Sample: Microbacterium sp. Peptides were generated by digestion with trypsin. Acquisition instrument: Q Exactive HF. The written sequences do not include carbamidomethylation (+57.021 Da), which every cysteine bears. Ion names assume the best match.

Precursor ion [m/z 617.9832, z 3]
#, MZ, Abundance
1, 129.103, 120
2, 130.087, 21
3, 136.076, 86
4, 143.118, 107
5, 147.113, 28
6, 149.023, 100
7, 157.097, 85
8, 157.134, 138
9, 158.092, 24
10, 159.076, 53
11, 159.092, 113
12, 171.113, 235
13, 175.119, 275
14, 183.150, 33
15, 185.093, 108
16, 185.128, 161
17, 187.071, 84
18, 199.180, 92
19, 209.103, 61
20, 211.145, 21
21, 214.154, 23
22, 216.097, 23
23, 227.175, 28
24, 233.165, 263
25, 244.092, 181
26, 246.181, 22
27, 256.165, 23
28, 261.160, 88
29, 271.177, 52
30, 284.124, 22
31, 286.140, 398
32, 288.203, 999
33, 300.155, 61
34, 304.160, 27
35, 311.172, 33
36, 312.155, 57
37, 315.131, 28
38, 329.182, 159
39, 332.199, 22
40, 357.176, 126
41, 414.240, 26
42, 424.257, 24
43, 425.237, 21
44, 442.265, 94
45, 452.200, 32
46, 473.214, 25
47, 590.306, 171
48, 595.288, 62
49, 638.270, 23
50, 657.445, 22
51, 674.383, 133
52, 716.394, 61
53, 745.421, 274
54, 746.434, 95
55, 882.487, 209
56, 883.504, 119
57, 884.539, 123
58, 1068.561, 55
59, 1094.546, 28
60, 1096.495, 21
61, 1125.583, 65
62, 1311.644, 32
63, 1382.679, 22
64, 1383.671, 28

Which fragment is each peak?
288.203	y2
286.140	b3
175.119	y1
745.421	y7
171.113	b2
882.487	y8
244.092	int(GDA)
590.306	y11-NH3^2
185.128	int(AL)
329.182	y6-NH3^2
157.134	int(AL-CO)
674.383	y6
357.176	b4
159.092	W immonium
143.118	a2
187.071	int(DA)
1125.583	y10
300.155	int(DAL)
209.103	int(HA)
1068.561	y9
159.076	int(DA-CO)
271.177	y2-NH3
1311.644	y12
1383.671	y13 M+1
315.131	int(ADAG)
158.092	y1-NH3
256.165	int(ALA)
1382.679	y13

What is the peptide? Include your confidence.
1. LGDALADAGWHATAVDLR (0.99)